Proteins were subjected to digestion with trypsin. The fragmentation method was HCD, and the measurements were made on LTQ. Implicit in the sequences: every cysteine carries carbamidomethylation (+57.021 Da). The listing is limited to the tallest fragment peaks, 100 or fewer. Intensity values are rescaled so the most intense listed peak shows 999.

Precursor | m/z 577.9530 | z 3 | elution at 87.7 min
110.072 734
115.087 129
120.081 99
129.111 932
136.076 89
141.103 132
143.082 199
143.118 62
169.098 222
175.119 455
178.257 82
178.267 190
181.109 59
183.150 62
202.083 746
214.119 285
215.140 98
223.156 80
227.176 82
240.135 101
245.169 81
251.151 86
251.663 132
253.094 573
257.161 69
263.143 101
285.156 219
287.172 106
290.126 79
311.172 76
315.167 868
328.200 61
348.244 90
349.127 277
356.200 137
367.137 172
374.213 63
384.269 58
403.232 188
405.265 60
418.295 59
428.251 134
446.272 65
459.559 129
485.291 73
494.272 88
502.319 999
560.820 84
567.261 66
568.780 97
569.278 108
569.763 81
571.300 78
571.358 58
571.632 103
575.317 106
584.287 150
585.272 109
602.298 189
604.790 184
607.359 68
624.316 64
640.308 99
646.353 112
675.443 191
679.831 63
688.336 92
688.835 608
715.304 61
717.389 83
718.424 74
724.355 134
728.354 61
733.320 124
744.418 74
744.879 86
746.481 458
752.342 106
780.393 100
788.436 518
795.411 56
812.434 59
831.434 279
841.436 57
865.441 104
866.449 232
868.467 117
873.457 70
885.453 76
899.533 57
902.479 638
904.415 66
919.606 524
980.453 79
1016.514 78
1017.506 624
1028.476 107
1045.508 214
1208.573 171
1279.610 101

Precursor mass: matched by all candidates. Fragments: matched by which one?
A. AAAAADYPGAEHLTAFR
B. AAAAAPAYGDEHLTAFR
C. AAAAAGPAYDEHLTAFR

The answer is B.

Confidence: very strong
Explained peaks: 110.072 is immonium H; 115.087 is a2+; 120.081 is immonium F; 136.076 is immonium Y; 143.082 is b2+; 175.119 is y1+; 214.119 is b3+; 240.135 is internal-AAP; 257.161 is a4+; 285.156 is b4+; 311.172 is internal-AAAP; 494.272 is y4+; 604.790 is y10++; 607.359 is y5+; 640.308 is y11++; 679.831 is y12-H2O++; 688.835 is y12++; 724.355 is y13++; 744.418 is y6+; 873.457 is y7+; 1028.476 is y9-NH3+; 1045.508 is y9+; 1208.573 is y10+; 1279.610 is y11+